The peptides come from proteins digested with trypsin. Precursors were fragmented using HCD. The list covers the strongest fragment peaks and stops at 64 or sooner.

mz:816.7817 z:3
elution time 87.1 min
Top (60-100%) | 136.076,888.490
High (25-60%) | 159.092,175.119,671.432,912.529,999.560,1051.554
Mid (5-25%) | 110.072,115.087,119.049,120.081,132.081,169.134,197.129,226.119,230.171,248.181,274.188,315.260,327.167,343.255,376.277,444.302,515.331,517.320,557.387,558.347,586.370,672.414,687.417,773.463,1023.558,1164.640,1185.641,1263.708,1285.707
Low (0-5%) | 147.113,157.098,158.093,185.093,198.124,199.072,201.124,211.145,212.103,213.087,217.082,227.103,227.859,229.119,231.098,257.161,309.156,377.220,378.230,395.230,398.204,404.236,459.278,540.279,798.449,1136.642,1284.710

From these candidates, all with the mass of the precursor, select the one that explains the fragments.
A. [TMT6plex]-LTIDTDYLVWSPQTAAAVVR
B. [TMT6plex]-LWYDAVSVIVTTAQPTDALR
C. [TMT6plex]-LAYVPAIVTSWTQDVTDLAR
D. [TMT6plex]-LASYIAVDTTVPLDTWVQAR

A, i.e. [TMT6plex]-LTIDTDYLVWSPQTAAAVVR.

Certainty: 99%
Marked peaks:
136.076,immonium Y
157.098,internal-SP-CO
158.093,y(1)-NH3
159.092,immonium W
175.119,y(1)
185.093,internal-SP
198.124,internal-PQ-CO
199.072,internal-DT-H2O
201.124,internal-ID-CO
217.082,internal-DT
226.119,internal-PQ
229.119,internal-ID
230.171,intact tag
257.161,y(2)-NH3
274.188,y(2)
309.156,internal-PQT-H2O
315.260,a(1)
327.167,internal-PQT
343.255,b(1)
398.204,internal-PQTA
444.302,b(2)
515.331,y(5)
540.279,internal-PQTAAA
557.387,b(3)
586.370,y(6)
672.414,b(4)
687.417,y(7)
773.463,b(5)
798.449,y(8)-NH3
888.490,b(6)
912.529,y(9)
999.560,y(10)
1023.558,a(7)
1051.554,b(7)
1136.642,a(8)
1164.640,b(8)
1185.641,y(11)
1263.708,b(9)
1284.710,y(12)
1285.707,y(12) isotope